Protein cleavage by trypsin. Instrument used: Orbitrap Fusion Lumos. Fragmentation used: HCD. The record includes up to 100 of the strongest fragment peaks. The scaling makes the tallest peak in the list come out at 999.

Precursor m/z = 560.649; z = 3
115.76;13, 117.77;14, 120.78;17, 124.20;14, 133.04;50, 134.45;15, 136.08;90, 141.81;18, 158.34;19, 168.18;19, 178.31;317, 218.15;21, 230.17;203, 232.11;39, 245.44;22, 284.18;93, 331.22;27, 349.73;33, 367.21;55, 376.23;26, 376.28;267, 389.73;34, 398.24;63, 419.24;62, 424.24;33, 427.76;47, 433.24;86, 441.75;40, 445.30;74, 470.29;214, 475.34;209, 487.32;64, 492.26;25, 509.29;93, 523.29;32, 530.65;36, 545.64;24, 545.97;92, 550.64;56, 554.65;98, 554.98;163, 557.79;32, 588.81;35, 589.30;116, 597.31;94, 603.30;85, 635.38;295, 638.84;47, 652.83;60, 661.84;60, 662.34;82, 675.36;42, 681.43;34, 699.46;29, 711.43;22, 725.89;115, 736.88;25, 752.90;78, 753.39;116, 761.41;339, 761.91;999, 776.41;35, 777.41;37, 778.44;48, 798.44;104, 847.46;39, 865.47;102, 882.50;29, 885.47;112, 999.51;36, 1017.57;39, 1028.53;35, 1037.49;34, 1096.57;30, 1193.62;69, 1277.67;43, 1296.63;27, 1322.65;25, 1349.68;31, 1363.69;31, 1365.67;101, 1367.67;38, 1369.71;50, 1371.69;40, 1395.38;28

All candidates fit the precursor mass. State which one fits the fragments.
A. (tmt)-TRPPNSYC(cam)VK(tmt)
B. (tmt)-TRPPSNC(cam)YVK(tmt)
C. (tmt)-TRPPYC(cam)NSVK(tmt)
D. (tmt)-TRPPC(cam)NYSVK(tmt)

The answer is A. b and y ions with a match: 19 for A, 15 for B, 12 for C and 12 for D.

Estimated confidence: high
What each peak is:
376.28: y1
475.34: y2
635.38: y3
798.44: y4
885.47: y5
999.51: y6
1096.57: y7
1193.62: y8
597.31: y8^2
675.36: y9^2
331.22: b1
487.32: b2
681.43: b4
398.24: b5^2
882.50: b6
441.75: b6^2
523.29: b7^2
603.30: b8^2
652.83: b9^2
588.81: y8-NH3^2
470.29: b2-NH3
284.18: b3-NH3^2
778.44: b5-NH3
389.73: b5-NH3^2
865.47: b6-NH3
433.24: b6-NH3^2
1028.53: b7-NH3
554.65: parent-H2O^3
554.98: parent-NH3^3
133.04: C(cam) immonium
136.08: Y immonium
230.17: cleaved tag